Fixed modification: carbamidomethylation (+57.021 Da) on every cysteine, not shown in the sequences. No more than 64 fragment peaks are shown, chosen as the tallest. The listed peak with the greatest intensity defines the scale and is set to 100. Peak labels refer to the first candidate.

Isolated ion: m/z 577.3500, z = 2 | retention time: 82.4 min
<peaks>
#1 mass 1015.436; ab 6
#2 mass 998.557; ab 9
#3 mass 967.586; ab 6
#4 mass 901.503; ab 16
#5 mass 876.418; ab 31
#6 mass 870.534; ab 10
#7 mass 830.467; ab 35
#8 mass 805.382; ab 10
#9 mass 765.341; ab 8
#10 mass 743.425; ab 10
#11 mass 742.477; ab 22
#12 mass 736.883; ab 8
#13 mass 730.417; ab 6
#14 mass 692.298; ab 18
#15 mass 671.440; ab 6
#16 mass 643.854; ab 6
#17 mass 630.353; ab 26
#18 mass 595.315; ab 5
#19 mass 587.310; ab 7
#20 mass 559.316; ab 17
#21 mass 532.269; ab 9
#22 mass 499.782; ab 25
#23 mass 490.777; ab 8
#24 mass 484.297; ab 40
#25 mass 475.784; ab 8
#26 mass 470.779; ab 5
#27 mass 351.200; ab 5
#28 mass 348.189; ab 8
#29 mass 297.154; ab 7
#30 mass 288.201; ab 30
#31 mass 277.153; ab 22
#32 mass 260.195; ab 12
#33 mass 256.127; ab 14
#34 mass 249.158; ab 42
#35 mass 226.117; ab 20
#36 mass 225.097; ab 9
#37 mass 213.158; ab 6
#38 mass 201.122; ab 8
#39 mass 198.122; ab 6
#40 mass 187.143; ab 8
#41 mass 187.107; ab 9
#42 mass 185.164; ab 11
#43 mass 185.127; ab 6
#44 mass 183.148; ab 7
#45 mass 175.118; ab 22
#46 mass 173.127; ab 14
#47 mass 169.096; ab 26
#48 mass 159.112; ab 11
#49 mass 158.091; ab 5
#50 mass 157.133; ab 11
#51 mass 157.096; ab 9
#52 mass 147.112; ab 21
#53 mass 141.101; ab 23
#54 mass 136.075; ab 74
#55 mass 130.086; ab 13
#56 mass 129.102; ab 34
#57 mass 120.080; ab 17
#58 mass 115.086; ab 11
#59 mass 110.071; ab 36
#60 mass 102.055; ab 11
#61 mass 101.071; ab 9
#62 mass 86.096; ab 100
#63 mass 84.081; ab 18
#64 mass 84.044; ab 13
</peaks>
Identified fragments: 147.11 [y1] | 260.20 [y2] | 671.44 [y6] | 742.48 [y7] | 870.53 [y8] | 967.59 [y9] | 484.30 [y9^2] | 187.11 [b2] | 129.10 [y1-H2O] | 130.09 [y1-NH3] | 475.78 [y9-NH3^2] | 169.10 [b2-H2O] | 159.11 [a2] | 297.15 [internal PQA] | 595.32 [internal PQALNA] | 84.04 [imm. Q-NH3] | 84.08 [imm. K-NH3] | 86.10 [imm. L/I] | 101.07 [imm. Q]
Call: VSPQALNAIIK, very high
Modifications: none | Chemical formula: C52H92N14O15 | Calculated mass: 1152.6867 Da | Intensity explained: 35% | Cleavages seen: 6 of 10 | Organism: Sparus aurata | Precursor neutral mass: 1152.685 Da
Likely also present: YLAICEDLR (2+), giving 175.12 [y1] | 277.15 [b2] | 288.20 [y2] | 348.19 [b3] | 532.27 [y4] | 692.30 [y5] | 805.38 [y6] | 876.42 [y7]

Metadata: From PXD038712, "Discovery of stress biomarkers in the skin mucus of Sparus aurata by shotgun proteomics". Source species: Sparus aurata. Proteolysis: trypsin. The instrument in this experiment was Q Exactive.